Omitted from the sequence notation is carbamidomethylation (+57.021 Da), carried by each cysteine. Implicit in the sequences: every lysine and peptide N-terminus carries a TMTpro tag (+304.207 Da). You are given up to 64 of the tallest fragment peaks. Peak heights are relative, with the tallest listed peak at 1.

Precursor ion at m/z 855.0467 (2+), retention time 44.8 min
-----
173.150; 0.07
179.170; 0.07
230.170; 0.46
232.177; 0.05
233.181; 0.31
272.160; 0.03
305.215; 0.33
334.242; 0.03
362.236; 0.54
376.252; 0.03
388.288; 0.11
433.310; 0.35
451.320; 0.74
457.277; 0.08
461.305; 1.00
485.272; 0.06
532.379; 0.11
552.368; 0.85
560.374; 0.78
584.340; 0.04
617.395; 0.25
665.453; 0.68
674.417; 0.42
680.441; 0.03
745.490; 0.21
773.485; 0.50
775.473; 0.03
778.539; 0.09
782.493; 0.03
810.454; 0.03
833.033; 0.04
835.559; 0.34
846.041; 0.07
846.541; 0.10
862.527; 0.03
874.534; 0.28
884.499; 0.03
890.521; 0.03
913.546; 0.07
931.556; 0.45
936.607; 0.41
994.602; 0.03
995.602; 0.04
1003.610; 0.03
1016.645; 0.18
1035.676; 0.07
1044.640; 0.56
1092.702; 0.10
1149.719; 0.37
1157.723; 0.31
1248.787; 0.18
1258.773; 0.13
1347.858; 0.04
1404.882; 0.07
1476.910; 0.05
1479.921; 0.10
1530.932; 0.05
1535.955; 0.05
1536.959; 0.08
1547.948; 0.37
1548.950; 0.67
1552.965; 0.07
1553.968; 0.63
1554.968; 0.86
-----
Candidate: GVVGGVTGIITK (99%)
Chemical formula: C65[13C]14H139N15[15N]4O21
Calculated monoisotopic mass: 1708.0744 Da
Mass error: +2.6 ppm
Bond coverage: 11 of 11
From protein: Intermembrane lipid transfer protein VPS13C (VPS13C, Q709C8)
Protein positions: 3527-3538
Organism: Homo sapiens
Order not shown by the fragments: none
Marked peaks: int. TGI at 272.160; whole tag at 305.215; a1 at 334.242; b1 at 362.236; a2 at 433.310; y1 at 451.320; b2 at 461.305; a3 at 532.379; y2 at 552.368; b3 at 560.374; b4 at 617.395; y3 at 665.453; b5 at 674.417; a6 at 745.490; b6 at 773.485; y4 at 778.539; y5 at 835.559; prec-H2O^2+ at 846.041; prec-NH3^2+ at 846.541; b7 at 874.534; b8-H2O at 913.546; b8 at 931.556; y6 at 936.607; a9 at 1016.645; y7 at 1035.676; b9 at 1044.640; y8 at 1092.702; y9 at 1149.719; b10 at 1157.723; y10 at 1248.787; b11 at 1258.773; y11 at 1347.858

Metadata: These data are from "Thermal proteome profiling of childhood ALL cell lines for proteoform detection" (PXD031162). The sample was prepared from Homo sapiens. Sample details: material: cells; health: childhood B cell precursor acute lymphoblastic leukemia; extract: soluble protein after heat treatment; fraction: 56. Proteolytic enzyme: trypsin. MS/MS on Q Exactive HF, fragmentation by HCD.